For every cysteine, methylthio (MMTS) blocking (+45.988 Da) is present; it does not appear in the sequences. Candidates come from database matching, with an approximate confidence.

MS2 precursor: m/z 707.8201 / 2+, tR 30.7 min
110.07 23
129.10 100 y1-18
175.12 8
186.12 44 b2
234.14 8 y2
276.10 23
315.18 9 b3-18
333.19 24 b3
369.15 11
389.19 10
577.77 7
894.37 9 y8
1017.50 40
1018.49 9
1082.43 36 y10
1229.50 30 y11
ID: GKFSTDDEEATSK, probability 90%
Modifications: none
Calculated monoisotopic mass: 1413.6260 Da
Share of listed intensity explained: 67%
Bond coverage: 4 of 12
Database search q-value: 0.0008
Source protein: LAS seventeen-binding protein 5 (LSB5, P25369)
Protein's organism: Saccharomyces cerevisiae
Precursor neutral mass: 1413.626 Da
Order not fixed by the main ion series: G1-K2, S4-T5, D6-T11, S12-K13

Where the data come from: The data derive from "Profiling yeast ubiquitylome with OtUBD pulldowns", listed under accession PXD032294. The biological source of the sample is Saccharomyces cerevisiae. Sample details: material: whole cell lysate, affinity pulldown eluate; medium: YPD; time: mid-exponential phase. For digestion, trypsin was used. Data were collected on Q Exactive.